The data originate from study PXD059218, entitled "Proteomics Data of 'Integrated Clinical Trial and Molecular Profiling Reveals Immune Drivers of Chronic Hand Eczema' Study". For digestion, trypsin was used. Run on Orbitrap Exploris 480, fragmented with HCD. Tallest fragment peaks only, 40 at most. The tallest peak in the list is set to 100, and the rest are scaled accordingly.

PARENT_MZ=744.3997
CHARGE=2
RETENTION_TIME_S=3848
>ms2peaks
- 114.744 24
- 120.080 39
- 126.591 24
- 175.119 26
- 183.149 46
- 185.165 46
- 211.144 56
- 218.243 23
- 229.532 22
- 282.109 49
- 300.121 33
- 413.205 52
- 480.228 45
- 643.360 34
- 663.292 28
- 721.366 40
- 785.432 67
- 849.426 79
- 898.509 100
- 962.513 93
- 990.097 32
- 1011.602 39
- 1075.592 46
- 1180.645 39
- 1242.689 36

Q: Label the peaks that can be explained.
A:
mz,ion
175.119,y1 +R
480.228,y4 +SAM[Oxidation]
721.366,y6 +QI
849.426,y7 +Q
962.513,y8 +L
1075.592,y9 +L
643.360,y11^2 +PL
300.121,b3 +DSP
413.205,b4 +L
785.432,y7-64
898.509,y8-64
1011.602,y9-64
282.109,b3-18
183.149,int(PL-28)
211.144,int(PL)

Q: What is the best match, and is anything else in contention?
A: DSPLLLQQISAM[Oxidation]R
Posterior probability: 99%

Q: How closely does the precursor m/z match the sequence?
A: The computed m/z is 744.3980; the error is therefore +2.3 ppm.

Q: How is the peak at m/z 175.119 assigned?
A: Assignment for m/z 175.119: y1, i.e. the last residue (R), charge 1+.

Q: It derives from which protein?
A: Dynactin subunit 1 (DCTN1, Q14203), residues 1089 to 1101.